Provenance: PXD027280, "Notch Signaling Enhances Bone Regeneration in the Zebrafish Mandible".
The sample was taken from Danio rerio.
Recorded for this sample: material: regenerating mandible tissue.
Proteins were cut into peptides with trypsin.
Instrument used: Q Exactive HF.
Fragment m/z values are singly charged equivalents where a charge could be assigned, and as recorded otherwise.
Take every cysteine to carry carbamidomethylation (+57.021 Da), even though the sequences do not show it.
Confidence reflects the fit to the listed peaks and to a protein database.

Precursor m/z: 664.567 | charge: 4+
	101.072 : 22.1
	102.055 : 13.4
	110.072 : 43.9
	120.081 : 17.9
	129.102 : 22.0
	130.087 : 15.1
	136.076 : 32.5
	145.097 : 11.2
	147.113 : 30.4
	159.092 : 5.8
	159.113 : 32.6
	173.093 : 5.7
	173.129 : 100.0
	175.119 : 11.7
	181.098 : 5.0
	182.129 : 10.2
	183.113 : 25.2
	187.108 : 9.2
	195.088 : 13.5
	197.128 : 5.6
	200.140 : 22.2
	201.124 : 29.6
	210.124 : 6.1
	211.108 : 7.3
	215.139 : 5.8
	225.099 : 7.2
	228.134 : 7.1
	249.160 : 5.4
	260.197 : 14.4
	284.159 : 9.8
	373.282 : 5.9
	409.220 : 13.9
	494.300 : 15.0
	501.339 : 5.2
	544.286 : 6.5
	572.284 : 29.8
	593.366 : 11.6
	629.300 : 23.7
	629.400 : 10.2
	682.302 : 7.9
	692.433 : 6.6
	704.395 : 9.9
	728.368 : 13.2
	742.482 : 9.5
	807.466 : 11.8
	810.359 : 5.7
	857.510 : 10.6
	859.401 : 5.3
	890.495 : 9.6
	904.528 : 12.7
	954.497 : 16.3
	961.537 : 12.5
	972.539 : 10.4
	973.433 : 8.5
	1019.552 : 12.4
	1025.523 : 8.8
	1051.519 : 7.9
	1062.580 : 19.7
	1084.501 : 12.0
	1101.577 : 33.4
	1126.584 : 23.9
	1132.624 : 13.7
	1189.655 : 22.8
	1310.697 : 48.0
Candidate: HSAIYPTQEELEGVQNMVSHTER
Match confidence: very likely, 90%
Also possible: none
PTMs: none
Formula: C112H175N33O40S
Theoretical neutral mass: 2654.2395 Da
Backbone bonds with an ion: 7 of 22
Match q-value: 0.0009
Measured neutral mass: 2654.239 Da
Residues the ladder does not order: H1-S2, A3-I4, P6-N16, S19-E22
Peak labels: immonium H (110.072), immonium Y (136.076), b5 (572.284), y5 (629.300), immonium Q (101.072), b4 (409.220), immonium E (102.055), y6 (728.368), y1 (175.119), b2 (225.099), a5 (544.286), y7 (859.401)